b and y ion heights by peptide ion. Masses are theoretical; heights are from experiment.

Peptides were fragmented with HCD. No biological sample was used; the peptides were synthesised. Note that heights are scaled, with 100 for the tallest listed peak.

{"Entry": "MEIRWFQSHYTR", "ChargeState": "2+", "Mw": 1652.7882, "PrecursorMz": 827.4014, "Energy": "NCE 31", "peak_list": [[175.119,16,"y1"],[261.090,12,"b2"],[276.167,4,"y2"],[374.174,2,"b3"],[439.230,4,"y3"],[530.276,7,"b4"],[562.767,1,"y8++"],[576.289,4,"y4"],[608.290,7,"b9++"],[640.818,3,"y9++"],[663.321,6,"y5"],[689.822,7,"b10++"],[697.360,100,"y10++"],[716.355,2,"b5"],[740.346,5,"b11++"],[791.379,6,"y6"],[863.423,2,"b6"],[938.448,10,"y7"],[991.482,4,"b7"],[1078.514,5,"b8"],[1124.527,16,"y8"],[1215.573,4,"b9"],[1378.636,1,"b10"],[1479.684,3,"b11"]]}

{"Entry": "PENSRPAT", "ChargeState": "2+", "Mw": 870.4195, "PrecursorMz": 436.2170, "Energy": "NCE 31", "peak_list": [[120.066,6,"y1"],[227.103,19,"b2"],[288.155,14,"y3"],[292.643,2,"b5++"],[341.146,4,"b3"],[376.688,3,"b7++"],[444.257,3,"y4"],[531.289,15,"y5"],[584.279,4,"b5"],[645.331,80,"y6"],[752.369,2,"b7"],[774.374,100,"y7"]]}

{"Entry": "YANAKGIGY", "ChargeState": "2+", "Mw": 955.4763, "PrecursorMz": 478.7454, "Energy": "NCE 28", "peak_list": [[182.081,44,"y1"],[235.108,48,"b2"],[239.103,33,"y2"],[349.151,8,"b3"],[361.695,1,"y7++"],[388.208,4,"b8++"],[409.208,1,"y4"],[420.188,4,"b4"],[537.303,17,"y5"],[548.283,2,"b5"],[605.304,5,"b6"],[608.340,21,"y6"],[718.388,17,"b7"],[722.383,100,"y7"],[775.410,42,"b8"],[793.420,50,"y8"]]}

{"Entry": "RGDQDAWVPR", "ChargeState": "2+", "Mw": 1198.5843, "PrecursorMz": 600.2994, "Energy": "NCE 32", "peak_list": [[175.119,19,"y1"],[214.130,3,"b2"],[272.172,32,"y2"],[329.157,51,"b3"],[371.240,6,"y3"],[415.183,4,"b7++"],[457.215,4,"b4"],[557.319,6,"y4"],[572.242,81,"b5"],[628.357,100,"y5"],[643.279,22,"b6"],[743.383,5,"y6"],[829.359,31,"b7"],[871.442,33,"y7"],[928.427,41,"b8"],[986.469,4,"y8"],[1025.480,5,"b9"],[1043.490,21,"y9"]]}

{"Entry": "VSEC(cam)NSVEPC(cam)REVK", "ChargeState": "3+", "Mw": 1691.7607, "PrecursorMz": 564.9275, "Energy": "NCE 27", "peak_list": [[147.113,2,"y1"],[187.108,10,"b2"],[246.181,4,"y2"],[394.708,5,"y6++"],[459.229,2,"y7++"],[508.763,2,"y8++"],[552.279,4,"y9++"],[609.301,9,"y10++"],[689.316,28,"y11++"],[724.301,1,"b12++"],[753.837,57,"y12++"],[797.353,100,"y13++"],[917.451,3,"y7"]]}

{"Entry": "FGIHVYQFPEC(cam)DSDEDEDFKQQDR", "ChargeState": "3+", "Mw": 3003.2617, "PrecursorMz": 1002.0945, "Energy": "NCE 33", "peak_list": [[175.119,76,"y1"],[290.146,16,"y2"],[337.683,12,"y5++"],[411.217,22,"y6++"],[418.204,46,"y3"],[455.240,93,"b4"],[545.279,7,"b9++"],[546.263,100,"y4"],[554.309,76,"b5"],[655.286,7,"y10++"],[674.358,52,"y5"],[717.372,28,"b6"],[756.316,8,"y12++"],[813.829,12,"y13++"],[821.426,90,"y6"],[845.430,65,"b7"],[893.845,11,"y14++"],[936.453,38,"y7"],[992.499,70,"b8"],[1006.892,31,"y16++"],[1065.496,45,"y8"],[1080.427,11,"y17++"],[1180.523,37,"y9"],[1218.594,10,"b10"],[1309.566,29,"y10"],[1424.592,15,"y11"],[1493.652,8,"b12"],[1511.625,20,"y12"],[1626.651,17,"y13"]]}

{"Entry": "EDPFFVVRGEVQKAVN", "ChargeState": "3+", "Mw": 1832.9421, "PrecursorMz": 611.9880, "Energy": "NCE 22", "peak_list": [[133.061,6,"y1"],[245.077,18,"b2"],[500.780,18,"y9++"],[550.315,67,"y10++"],[559.320,6,"y5"],[599.849,100,"y11++"],[658.388,3,"y6"],[673.383,61,"y12++"],[746.917,18,"y13++"],[795.444,61,"y14++"]]}

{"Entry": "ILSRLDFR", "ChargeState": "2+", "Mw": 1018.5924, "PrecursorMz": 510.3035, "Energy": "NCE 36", "peak_list": [[175.119,12,"y1"],[227.175,4,"b2"],[322.187,100,"y2"],[397.219,1,"y6++"],[437.214,1,"y3"],[453.761,1,"y7++"],[470.309,7,"b4"],[550.298,2,"y4"],[583.393,2,"b5"],[698.420,66,"b6"],[845.488,2,"b7"]]}

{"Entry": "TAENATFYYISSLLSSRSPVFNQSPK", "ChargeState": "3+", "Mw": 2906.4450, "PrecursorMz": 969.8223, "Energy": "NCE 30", "peak_list": [[147.113,7,"y1"],[173.092,56,"b2"],[244.166,35,"y2"],[302.135,20,"b3"],[331.198,16,"y3"],[416.178,16,"b4"],[459.256,2,"y4"],[487.215,29,"b5"],[573.299,12,"y5"],[588.262,4,"b6"],[667.347,4,"y12++"],[720.367,11,"y6"],[723.889,4,"y13++"],[735.331,4,"b7"],[780.431,2,"y14++"],[823.947,16,"y15++"],[867.463,37,"y16++"],[916.489,9,"y8"],[924.005,35,"y17++"],[1003.521,7,"y9"],[1005.536,79,"y18++"],[1087.068,100,"y19++"],[1160.602,87,"y20++"],[1211.126,87,"y21++"],[1246.654,32,"y11"],[1303.666,35,"y23++"],[1333.686,12,"y12"],[1368.187,16,"y24++"],[1446.770,4,"y13"],[1733.918,4,"y16"]]}

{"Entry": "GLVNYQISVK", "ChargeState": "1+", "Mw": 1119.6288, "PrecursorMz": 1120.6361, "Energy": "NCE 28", "peak_list": [[270.181,16,"b3"],[333.213,26,"y3"],[384.224,29,"b4"],[446.297,100,"y4"],[547.287,80,"b5"],[574.356,74,"y5"],[675.346,68,"b6"],[737.419,49,"y6"],[788.430,75,"b7"],[851.462,60,"y7"],[875.462,42,"b8"],[950.531,22,"y8"],[974.531,27,"b9"]]}

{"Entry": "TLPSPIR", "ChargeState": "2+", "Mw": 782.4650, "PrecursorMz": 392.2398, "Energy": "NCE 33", "peak_list": [[175.119,20,"y1"],[215.139,12,"b2"],[285.174,23,"y5++"],[288.203,2,"y2"],[385.256,47,"y3"],[472.288,30,"y4"],[569.341,100,"y5"]]}

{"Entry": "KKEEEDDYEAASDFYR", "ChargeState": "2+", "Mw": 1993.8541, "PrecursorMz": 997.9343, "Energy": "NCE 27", "peak_list": [[175.119,19,"y1"],[257.197,27,"b2"],[338.182,5,"y2"],[386.240,15,"b3"],[485.251,43,"y3"],[515.282,16,"b4"],[600.278,8,"y4"],[644.325,19,"b5"],[687.310,19,"y5"],[758.347,22,"y6"],[759.352,34,"b6"],[829.384,35,"y7"],[874.379,42,"b7"],[933.887,100,"y15++"],[958.427,26,"y8"],[1037.442,11,"b8"],[1121.490,45,"y9"],[1166.485,17,"b9"],[1236.517,25,"y10"],[1237.522,12,"b10"],[1308.559,6,"b11"],[1351.544,16,"y11"],[1480.586,8,"y12"],[1510.618,3,"b13"]]}

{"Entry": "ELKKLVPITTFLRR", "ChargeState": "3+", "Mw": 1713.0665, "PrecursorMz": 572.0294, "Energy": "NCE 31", "peak_list": [[175.119,27,"y1"],[222.656,12,"y3++"],[243.134,8,"b2"],[397.238,2,"y6++"],[502.306,52,"y8++"],[551.840,43,"y9++"],[608.382,100,"y10++"],[612.408,2,"b5"],[672.430,95,"y11++"],[736.477,25,"y12++"],[1003.605,5,"y8"]]}

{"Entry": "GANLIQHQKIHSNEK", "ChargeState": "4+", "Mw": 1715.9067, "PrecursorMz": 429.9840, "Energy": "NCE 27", "peak_list": [[129.066,33,"b2"],[147.113,9,"y1"],[243.109,9,"b3"],[276.155,2,"y2"],[307.648,5,"y5++"],[356.193,3,"b4"],[364.190,4,"y6++"],[374.200,5,"y9+++"],[390.198,2,"y3"],[416.886,9,"y10+++"],[428.238,4,"y7++"],[454.581,41,"y11+++"],[477.230,12,"y4"],[492.267,61,"y8++"],[530.290,100,"y13+++"],[553.969,2,"y14+++"],[560.797,40,"y9++"],[614.289,16,"y5"],[624.826,24,"y10++"],[664.365,2,"b12++"],[681.368,69,"y11++"],[727.373,5,"y6"],[734.394,2,"b7"],[737.910,6,"y12++"],[855.468,4,"y7"],[983.527,3,"y8"],[1120.586,2,"y9"]]}